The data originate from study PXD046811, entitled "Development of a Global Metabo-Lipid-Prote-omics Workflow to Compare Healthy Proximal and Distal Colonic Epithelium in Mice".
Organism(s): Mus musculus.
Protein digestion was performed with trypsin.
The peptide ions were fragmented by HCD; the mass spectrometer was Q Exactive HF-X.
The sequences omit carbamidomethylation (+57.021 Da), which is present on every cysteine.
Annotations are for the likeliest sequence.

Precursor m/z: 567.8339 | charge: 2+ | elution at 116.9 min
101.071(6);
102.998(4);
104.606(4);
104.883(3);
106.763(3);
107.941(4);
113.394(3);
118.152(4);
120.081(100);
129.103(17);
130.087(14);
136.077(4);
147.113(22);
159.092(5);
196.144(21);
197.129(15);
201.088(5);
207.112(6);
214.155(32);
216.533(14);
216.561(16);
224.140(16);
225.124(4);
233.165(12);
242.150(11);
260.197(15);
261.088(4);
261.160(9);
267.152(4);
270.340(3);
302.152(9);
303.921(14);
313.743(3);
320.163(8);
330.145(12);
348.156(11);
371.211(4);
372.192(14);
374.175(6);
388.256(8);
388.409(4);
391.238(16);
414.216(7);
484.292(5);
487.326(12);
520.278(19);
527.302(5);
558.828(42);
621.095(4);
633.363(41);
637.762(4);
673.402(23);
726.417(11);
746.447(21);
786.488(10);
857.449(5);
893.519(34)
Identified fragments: a1 = 101.071; immonium F = 120.081; y1-H2O = 129.103; y1-NH3 = 130.087; y1 = 147.113; a2 = 214.155; b2-H2O = 224.140; b2-NH3 = 225.124; int(LF-CO) = 233.165; b2 = 242.150; y2 = 260.197; int(EM) = 261.088; int(LF) = 261.160; b3-H2O = 371.211; b3-NH3 = 372.192; int(LEM) = 374.175; y3 = 391.238; b4-H2O = 484.292; int(LFLL) = 487.326; y4 = 520.278; p-H2O++ = 558.828; y5 = 633.363; b6-H2O = 726.417; y6 = 746.447; y7 = 893.519
Ranking:
* QLFLLEMLK (0.99)
Modified residues: none | Formula: C54H91N11O13S | Precursor mass error: +1.2 ppm | Backbone bonds with an ion: 7 of 8 | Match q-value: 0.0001 | From protein: Coiled-coil domain-containing protein 69 (Ccdc69, Q3TCJ8) | Protein positions: 136-144 | Observed mass: 1133.653 Da